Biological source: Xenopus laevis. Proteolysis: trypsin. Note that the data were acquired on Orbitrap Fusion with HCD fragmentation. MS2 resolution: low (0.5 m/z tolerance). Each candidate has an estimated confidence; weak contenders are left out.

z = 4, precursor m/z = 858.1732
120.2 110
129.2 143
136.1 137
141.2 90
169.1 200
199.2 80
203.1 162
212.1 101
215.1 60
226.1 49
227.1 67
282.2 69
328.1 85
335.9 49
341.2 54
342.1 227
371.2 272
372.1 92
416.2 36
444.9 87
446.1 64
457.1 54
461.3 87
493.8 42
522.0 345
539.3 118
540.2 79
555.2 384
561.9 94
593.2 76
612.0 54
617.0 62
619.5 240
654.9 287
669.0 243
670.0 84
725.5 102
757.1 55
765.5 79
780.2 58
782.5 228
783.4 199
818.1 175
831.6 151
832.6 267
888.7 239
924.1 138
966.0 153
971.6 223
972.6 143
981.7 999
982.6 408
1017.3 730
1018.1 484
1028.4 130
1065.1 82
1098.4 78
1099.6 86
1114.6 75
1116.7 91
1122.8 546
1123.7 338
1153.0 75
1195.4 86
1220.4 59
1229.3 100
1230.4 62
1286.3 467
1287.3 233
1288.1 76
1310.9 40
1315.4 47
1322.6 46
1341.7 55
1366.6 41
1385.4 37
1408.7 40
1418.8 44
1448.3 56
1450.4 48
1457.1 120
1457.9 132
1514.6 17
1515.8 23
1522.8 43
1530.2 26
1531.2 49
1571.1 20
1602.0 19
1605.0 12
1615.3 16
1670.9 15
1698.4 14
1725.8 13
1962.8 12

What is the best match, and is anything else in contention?
VRREEAFPHDVINVLADAPNPDDPEDFPALA
Certainty: 99%
Alternatives: -

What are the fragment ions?
203.1 is y2+ +LA | 371.2 is y4+ +PA | 335.9 is b5++ | 444.9 is b7++ +AF | 561.9 is b9++ +PH | 619.5 is b10++ +D | 669.0 is b11++ +V | 725.5 is b12++ +I | 782.5 is b13++ +N | 924.1 is b16++ +VLA | 981.7 is b17++ +D | 654.9 is b17+++ | 1017.3 is b18++ +A | 1286.3 is b23++ | 1457.1 is b26++ +PED | 971.6 is b26+++ | 1530.2 is b27++ +F | 888.7 is b15++ or b7+ | 1122.8 is b20++ or b9+ | 120.2 is immonium F | 372.1 is y4+ 13C